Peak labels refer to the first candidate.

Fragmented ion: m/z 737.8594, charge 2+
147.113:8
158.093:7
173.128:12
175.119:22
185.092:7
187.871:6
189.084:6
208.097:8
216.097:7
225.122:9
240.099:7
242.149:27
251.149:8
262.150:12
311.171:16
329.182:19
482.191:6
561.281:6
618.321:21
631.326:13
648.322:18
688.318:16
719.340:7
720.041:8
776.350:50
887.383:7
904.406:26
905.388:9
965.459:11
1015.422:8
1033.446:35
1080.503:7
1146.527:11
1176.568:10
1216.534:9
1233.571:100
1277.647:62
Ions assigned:
y1-NH3+	158.093
y1+	175.119
QS internal	216.097
b2-NH3+	225.122
b2+	242.149
y2+	262.150
b3-H2O+	311.171
b3+	329.182
y6+	719.340
y7+	776.350
y8-NH3+	887.383
y8+	904.406
y9+	1033.446
y10+	1146.527
y11-NH3+	1216.534
y11+	1233.571
Peptide: LQSLEQGAQEESR [almost certain]
Mods: none
Error: -1.2 ppm
Cleavages seen: 8 of 12
Species: Homo sapiens
Observed mass: 1473.704 Da
Termini: one end was not made by the enzyme
Order not fixed by the main ion series: L1-Q2, A8-E11

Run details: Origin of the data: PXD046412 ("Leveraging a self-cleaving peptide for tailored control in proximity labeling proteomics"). Sample origin: Homo sapiens. Experimental condition: material: cells; extract: streptavidin pull-down of biotinylated proteins. Enzyme used for proteolysis: trypsin. Tandem mass spectra were obtained on Q Exactive HF. Processing: isotope clusters collapsed and converted to charge 1; other peaks left as measured.